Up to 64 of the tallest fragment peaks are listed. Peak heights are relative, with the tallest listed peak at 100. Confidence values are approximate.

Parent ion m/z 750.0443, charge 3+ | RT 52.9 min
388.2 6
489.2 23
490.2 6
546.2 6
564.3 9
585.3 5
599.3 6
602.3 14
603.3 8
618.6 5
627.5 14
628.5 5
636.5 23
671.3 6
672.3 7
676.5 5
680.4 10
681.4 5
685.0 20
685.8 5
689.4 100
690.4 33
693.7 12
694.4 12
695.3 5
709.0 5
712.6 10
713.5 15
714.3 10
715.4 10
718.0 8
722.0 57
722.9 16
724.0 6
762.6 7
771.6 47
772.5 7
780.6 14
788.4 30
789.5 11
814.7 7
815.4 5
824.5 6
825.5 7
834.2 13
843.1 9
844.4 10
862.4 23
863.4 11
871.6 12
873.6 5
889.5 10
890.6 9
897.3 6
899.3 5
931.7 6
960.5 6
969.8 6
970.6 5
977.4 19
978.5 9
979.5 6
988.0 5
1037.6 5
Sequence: YEGTLGQIDGPNNTVSLTNVR (secure)
Modifications: none
Molecular formula: C95H154N28O35
Monoisotopic mass: 2247.1131 Da
Mass error: -0.9 ppm
Intensity explained: 62%
Bonds covered: 11 of 20
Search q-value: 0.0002
Protein: Kinesin (TCDM_02002, V5BN65)
Protein positions: 72-92
Taxon: Trypanosoma cruzi
Annotated peaks:
388.2 6 y3
489.2 23 y4
490.2 6 y4 M+1
546.2 6 b5-18
564.3 9 b5
585.3 5 y5-17
599.3 6 unknown
602.3 14 y5
603.3 8 unknown
618.6 5 unknown
627.5 14 unknown
628.5 5 unknown
636.5 23 y12^2
671.3 6 unknown
672.3 7 y6-17
676.5 5 unknown
680.4 10 b13^2
681.4 5 unknown
685.0 20 unknown
685.8 5 unknown
689.4 100 y6
690.4 33 y6 M+1
693.7 12 unknown
694.4 12 unknown
695.3 5 unknown
709.0 5 unknown
712.6 10 unknown
713.5 15 unknown
714.3 10 unknown
715.4 10 unknown
718.0 8 unknown
722.0 57 b14-18^2
722.9 16 unknown
724.0 6 unknown
762.6 7 unknown
771.6 47 b15-18^2
772.5 7 unknown
780.6 14 b15^2
788.4 30 y7
789.5 11 y7 M+1
814.7 7 unknown
815.4 5 unknown
824.5 6 unknown
825.5 7 unknown
834.2 13 unknown
843.1 9 y16^2
844.4 10 b8-18
862.4 23 b8
863.4 11 b8 M+1
871.6 12 unknown
873.6 5 unknown
889.5 10 y8
890.6 9 unknown
897.3 6 unknown
899.3 5 unknown
931.7 6 unknown
960.5 6 b9-17
969.8 6 unknown
970.6 5 unknown
977.4 19 b9
978.5 9 unknown
979.5 6 unknown
988.0 5 b19^2
1037.6 5 b20^2

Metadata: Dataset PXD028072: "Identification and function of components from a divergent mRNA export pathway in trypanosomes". The sample material stems from Trypanosoma cruzi Dm28c. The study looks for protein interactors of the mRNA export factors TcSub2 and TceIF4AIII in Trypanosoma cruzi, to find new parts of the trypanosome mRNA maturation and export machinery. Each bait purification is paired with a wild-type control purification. The sample: strain: Dm28c; genotype: wild type. Cleavage enzyme: trypsin. MS/MS acquired on LTQ Orbitrap XL ETD. Low-resolution MS/MS; allow 0.5 m/z on fragment masses.